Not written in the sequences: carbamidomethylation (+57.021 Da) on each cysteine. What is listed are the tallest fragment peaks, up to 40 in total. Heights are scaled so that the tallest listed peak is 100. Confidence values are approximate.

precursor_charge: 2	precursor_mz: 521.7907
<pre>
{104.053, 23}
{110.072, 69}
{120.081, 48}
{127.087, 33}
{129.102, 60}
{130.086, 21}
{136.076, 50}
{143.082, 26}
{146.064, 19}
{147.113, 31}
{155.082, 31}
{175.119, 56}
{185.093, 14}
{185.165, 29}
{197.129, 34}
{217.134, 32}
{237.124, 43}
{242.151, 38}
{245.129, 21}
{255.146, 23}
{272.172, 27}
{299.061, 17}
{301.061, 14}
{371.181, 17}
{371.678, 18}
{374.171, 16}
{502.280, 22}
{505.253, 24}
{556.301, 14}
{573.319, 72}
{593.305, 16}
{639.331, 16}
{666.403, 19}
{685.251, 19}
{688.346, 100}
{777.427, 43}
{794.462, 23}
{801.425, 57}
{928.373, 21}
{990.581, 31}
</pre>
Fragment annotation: {"y1": 175.119, "y2": 272.172, "y4": 502.280, "y5": 573.319, "y6": 688.346, "y7": 801.425, "b2": 143.082, "b3": 242.151, "y2-NH3": 255.146, "Imm-M": 104.053}
Possible identities:
#1 AAVIDAMVPR (99%)
PTMs: none
Elemental formula: C45H79N13O13S
Theoretical neutral mass: 1041.5641 Da
Precursor mass error: +2.6 ppm
Intensity explained: 34%
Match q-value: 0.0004
Observed mass: 1041.567 Da

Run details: Species sampled: Sus scrofa domesticus. Proteins were subjected to digestion with trypsin. Instrument = Q Exactive HF; fragmentation = HCD.